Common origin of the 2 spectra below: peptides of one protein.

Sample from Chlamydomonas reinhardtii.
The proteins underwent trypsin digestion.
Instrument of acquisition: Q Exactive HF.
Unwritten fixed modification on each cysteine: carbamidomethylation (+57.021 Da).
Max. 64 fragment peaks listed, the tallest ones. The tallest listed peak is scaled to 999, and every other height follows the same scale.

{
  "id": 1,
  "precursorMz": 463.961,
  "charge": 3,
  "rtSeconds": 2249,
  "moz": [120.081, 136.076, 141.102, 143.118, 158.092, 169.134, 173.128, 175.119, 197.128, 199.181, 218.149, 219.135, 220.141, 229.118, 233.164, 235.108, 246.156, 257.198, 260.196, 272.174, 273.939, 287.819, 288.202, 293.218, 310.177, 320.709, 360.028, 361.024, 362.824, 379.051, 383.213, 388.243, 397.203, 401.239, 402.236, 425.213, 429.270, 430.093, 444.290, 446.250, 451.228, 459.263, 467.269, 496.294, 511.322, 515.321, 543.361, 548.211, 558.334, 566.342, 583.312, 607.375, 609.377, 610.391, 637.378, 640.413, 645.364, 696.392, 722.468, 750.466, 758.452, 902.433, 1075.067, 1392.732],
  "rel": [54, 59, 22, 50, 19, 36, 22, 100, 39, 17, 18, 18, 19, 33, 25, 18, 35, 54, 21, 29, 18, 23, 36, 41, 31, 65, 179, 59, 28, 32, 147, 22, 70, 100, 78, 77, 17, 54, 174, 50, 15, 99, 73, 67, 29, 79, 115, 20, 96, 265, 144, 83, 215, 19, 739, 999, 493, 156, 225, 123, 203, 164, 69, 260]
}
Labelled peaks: {"y1+ +R": 175.12, "y2+ +A": 246.16, "y4+ +VV": 444.29, "y5+ +V": 543.36, "y6+ +P": 640.41, "y6++": 320.71, "b4+": 467.27, "b5+ +V": 566.34, "b6+ +A": 637.38, "b7+ +I": 750.47, "y1-NH3+": 158.09, "a7+": 722.47, "internal-PV-CO": 169.13, "internal-PV": 197.13}
Likeliest peptide: RNPVVAIPVVVAR (near certain, 99%)

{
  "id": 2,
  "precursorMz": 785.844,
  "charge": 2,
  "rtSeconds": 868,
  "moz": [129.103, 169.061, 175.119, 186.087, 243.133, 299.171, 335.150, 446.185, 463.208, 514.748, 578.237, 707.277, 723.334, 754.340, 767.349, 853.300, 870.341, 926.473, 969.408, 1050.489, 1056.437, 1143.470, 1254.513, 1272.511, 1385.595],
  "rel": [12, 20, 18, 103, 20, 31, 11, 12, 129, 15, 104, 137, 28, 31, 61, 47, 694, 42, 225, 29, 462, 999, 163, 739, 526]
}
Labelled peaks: {"y1+ +R": 175.12, "y2+ +C": 335.15, "y3+ +Q": 463.21, "y4+ +D": 578.24, "y5+ +E": 707.28, "y6+ +Y": 870.34, "y7+ +V": 969.41, "y8+ +S": 1056.44, "y9+ +S": 1143.47, "y10+ +E": 1272.51, "y11+ +L": 1385.60, "b2+ +GQ": 186.09, "b3+ +L": 299.17, "y3-NH3+": 446.19, "y10-H2O+": 1254.51, "b2-NH3+": 169.06, "internal-LE": 243.13}
Likeliest peptide: GQLESSVYEDQCR (near certain, 99%)

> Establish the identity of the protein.
Histone deacetylase interacting domain-containing protein (CHLRE_03g180800v5, A0A2K3DXQ9).

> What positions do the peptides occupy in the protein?
RNPVVAIPVVVAR (518-530), GQLESSVYEDQCR (948-960).

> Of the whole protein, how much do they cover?
26 of the 1186 residues, or 2%.